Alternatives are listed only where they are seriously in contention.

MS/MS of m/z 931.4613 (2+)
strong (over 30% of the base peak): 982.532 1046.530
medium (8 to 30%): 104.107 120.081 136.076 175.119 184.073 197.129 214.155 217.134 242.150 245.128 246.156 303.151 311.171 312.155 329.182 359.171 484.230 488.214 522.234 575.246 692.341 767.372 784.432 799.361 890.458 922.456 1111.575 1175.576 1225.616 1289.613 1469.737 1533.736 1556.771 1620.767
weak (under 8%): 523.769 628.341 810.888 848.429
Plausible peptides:
#1 QISPFNEPTGVAVM(ox)EAR: 0.99
Mods: oxidation on M14
Chemical formula: C80H128N22O27S
Theoretical neutral mass: 1860.9040 Da
Precursor mass error: +2.2 ppm
Cleavages seen: 10 of 16
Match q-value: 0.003
Order not shown by the fragments: Q1-I2, P4-F5, P8-T9, G10-V11, A12-V13, M14-E15
Explained peaks:
* 175.12 = y1
* 246.16 = y2
* 522.23 = y4
* 692.34 = y6
* 848.43 = y8
* 1046.53 = y10
* 523.77 = y10++
* 1175.58 = y11
* 1289.61 = y12
* 1533.74 = y14
* 767.37 = y14++
* 1620.77 = y15
* 810.89 = y15++
* 242.15 = b2
* 329.18 = b3
* 628.34 = y6-CH4SO
* 784.43 = y8-CH4SO
* 982.53 = y10-CH4SO
* 1111.58 = y11-CH4SO
* 1225.62 = y12-CH4SO
* 1469.74 = y14-CH4SO
* 1556.77 = y15-CH4SO
* 311.17 = b3-H2O
* 312.16 = b3-NH3
* 799.36 = b7-NH3
* 214.16 = a2
* 922.46 = parent-H2O++
* 217.13 = internal PF-CO
* 245.13 = internal PF
* 359.17 = internal PFN
* 488.21 = internal PFNE
* 120.08 = imm(F)

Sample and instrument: The sample was digested using trypsin. Tandem mass spectra were obtained by HCD.